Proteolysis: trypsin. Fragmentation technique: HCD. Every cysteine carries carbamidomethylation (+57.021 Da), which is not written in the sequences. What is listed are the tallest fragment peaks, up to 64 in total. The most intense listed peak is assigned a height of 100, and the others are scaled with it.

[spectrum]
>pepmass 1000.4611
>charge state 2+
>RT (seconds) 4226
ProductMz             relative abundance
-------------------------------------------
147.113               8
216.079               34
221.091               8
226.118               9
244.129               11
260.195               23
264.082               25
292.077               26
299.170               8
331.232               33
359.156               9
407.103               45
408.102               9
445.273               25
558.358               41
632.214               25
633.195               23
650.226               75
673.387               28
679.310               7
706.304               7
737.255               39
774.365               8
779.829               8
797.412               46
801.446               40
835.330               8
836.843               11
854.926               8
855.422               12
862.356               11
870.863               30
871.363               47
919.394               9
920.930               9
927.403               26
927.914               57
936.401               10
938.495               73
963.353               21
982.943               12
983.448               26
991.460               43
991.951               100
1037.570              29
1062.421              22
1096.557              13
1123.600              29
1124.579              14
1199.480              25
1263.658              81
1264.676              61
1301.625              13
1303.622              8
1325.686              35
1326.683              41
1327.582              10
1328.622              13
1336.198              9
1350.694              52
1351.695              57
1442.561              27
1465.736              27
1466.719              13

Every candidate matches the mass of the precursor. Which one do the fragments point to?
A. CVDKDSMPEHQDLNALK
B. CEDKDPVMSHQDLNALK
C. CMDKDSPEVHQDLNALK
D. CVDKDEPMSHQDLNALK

Answer C: CMDKDSPEVHQDLNALK. Match counts for b and y ions: 13 for A, 13 for B, 24 for C and 13 for D.

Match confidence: near certain
Peak annotations:
  147.113 y1
  260.195 y2
  331.232 y3
  445.273 y4
  558.358 y5
  673.387 y6
  801.446 y7
  938.495 y8
  1037.570 y9
  1263.658 y11
  1350.694 y12
  1465.736 y13
  797.412 y14^2
  854.926 y15^2
  292.077 b2
  407.103 b3
  650.226 b5
  737.255 b6
  963.353 b8
  1062.421 b9
  1199.480 b10
  1442.561 b12
  870.863 b15^2
  927.403 b16^2
  632.214 b5-18
  633.195 b5-17
  862.356 b15-17^2
  264.082 a2
  991.460 precursor-18^2
  991.951 precursor-17^2
  244.129 int(DK)
  299.170 int(LNA)
  359.156 int(DKD)
  855.422 y15^2 M+1
  871.363 b15^2 M+1
  1351.695 y12 M+1